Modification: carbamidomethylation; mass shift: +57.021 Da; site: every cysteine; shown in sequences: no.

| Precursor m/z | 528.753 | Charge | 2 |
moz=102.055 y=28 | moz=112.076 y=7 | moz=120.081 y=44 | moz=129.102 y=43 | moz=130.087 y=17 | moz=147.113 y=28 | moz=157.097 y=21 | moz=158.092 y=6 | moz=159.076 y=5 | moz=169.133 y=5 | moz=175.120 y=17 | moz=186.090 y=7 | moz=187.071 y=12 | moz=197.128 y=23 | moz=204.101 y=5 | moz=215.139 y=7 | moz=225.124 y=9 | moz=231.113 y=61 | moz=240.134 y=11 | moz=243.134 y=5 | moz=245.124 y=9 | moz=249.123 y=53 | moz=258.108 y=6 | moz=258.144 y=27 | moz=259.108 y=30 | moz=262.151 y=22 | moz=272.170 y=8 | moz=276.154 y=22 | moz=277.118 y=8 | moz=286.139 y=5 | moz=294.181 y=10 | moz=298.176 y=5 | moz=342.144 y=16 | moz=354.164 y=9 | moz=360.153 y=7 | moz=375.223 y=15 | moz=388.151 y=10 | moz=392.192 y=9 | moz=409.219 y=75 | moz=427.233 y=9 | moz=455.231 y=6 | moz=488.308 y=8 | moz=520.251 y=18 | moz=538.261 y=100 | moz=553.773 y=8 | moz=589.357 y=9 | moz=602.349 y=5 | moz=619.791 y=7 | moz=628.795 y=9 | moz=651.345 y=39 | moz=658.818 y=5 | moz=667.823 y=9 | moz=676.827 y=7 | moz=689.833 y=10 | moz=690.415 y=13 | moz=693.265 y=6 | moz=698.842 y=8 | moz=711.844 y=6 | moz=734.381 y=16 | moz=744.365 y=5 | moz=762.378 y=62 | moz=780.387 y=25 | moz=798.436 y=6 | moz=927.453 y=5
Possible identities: {"EFT[+27.9949]LEFSR": "probable"}
Modified residues: formylation on T3
Matched intensity: 53%
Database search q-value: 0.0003
Precursor neutral mass: 1055.491 Da
Stretches of unproven order: none
Fragment annotation: y4 = 538.26; y3 = 409.22; y6-H2O = 762.38; a2 = 249.12; Imm-F = 120.08; y5 = 651.35; b2-H2O = 259.11; a1 = 102.06; y6 = 780.39; y2 = 262.15; y4-H2O = 520.25; y1 = 175.12; b3-H2O = 388.15; y2-NH3 = 245.12; int. T[+27.9949]L-H2O = 225.12; y3-NH3 = 392.19; b2 = 277.12; int. T[+27.9949]L-CO = 215.14; y7-H2O++ = 455.23; y1-NH3 = 158.09; y7 = 927.45; int. T[+27.9949]L = 243.13

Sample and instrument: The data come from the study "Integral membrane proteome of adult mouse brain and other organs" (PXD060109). Source species: Mus musculus. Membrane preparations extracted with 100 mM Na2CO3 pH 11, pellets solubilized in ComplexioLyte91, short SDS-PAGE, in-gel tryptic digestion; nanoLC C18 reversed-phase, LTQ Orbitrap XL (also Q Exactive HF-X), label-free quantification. The sample: genotype: wild type; material: skeletal muscle; extract: integral membrane fraction (carbonate-extracted); time: adult. Digestion protease: trypsin.